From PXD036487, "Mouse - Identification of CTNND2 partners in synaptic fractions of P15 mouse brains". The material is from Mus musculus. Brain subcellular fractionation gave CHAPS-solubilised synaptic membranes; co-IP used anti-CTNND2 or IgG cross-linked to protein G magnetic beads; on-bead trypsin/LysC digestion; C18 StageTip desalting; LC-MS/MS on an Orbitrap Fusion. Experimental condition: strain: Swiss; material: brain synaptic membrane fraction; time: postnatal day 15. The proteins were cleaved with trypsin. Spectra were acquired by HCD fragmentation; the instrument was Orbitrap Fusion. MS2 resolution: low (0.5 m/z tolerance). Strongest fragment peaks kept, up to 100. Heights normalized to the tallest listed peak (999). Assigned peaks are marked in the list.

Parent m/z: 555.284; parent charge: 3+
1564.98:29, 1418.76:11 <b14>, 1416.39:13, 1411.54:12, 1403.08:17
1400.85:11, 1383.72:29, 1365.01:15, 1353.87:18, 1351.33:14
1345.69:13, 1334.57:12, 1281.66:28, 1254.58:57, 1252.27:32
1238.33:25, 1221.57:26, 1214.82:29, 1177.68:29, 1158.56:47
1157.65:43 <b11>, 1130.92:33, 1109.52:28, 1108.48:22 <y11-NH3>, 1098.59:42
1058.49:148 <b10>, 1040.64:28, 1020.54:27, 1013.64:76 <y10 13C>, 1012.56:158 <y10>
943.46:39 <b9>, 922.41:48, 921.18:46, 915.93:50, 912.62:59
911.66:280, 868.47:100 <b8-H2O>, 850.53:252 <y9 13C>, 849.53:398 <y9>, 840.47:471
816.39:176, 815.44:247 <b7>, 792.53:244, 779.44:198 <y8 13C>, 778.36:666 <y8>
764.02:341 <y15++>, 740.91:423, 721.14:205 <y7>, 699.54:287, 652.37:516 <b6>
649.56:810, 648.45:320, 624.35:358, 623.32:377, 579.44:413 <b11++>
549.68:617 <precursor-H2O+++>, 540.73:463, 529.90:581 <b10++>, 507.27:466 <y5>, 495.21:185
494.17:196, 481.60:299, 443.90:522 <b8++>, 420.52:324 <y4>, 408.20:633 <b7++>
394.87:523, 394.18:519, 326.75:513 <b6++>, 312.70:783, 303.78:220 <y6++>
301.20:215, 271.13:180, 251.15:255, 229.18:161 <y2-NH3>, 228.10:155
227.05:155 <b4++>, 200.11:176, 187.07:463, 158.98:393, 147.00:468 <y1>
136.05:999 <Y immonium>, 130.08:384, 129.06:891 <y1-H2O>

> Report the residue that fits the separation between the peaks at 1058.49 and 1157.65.
With a residue mass of 99.07, valine (V) matches the gap of 99.16.

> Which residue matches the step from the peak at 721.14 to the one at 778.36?
With a residue mass of 57.02, glycine (G) matches the gap of 57.22.

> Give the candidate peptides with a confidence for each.
HTRGSIYAGDVSSSVK
Assignment confidence: secure